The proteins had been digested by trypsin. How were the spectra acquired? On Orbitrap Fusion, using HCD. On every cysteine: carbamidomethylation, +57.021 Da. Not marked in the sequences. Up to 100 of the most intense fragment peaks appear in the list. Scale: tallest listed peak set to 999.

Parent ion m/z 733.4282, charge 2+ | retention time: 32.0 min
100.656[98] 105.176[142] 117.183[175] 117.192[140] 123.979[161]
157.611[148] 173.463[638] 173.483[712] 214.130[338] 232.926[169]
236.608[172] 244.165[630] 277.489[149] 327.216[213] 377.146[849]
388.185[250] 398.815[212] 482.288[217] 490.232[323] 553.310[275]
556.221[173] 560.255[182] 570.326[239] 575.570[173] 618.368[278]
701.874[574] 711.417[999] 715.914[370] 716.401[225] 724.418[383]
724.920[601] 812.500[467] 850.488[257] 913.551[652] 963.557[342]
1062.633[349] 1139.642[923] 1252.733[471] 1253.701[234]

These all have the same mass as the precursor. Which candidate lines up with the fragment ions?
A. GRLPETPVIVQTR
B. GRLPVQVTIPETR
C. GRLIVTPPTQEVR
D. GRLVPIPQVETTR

Option A, GRLPETPVIVQTR.

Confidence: confident, 99%
Peaks accounted for:
1139.642,y10
913.551,y8
724.920,p-NH3^2
1252.733,y11
812.500,y7
724.418,p-H2O^2
1062.633,b10
963.557,b9
214.130,b2
553.310,b5
850.488,b8
570.326,y10^2
482.288,b9^2
327.216,b3